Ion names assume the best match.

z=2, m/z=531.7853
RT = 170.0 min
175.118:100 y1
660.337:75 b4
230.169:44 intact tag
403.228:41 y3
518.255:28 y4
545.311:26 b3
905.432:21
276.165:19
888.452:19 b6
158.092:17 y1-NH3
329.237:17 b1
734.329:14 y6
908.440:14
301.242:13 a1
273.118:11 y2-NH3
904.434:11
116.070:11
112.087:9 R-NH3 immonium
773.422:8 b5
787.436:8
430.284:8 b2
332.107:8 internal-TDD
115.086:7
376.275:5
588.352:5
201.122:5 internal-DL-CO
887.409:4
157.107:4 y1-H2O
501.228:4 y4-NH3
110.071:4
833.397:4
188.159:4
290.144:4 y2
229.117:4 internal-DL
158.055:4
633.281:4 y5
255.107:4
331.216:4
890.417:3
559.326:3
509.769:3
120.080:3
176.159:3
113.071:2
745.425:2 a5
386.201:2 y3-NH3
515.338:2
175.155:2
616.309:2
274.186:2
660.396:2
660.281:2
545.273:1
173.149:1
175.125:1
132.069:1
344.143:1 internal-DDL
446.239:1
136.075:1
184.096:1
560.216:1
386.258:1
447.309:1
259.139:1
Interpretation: [+229.1629]-VTDDLDR (confidence 0.99)
Mods: a TMT 6/10/11-plex tag on the N-terminus
Calculated monoisotopic mass: 1061.5556 Da
Order not fixed by the main ion series: none

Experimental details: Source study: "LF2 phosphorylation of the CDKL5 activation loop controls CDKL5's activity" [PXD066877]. The material is from Chlamydomonas reinhardtii. Recorded for this sample: method: TMT 6-plex, Q Exactive Plus. Protein cleavage by trypsin. Note that fragmentation was by HCD.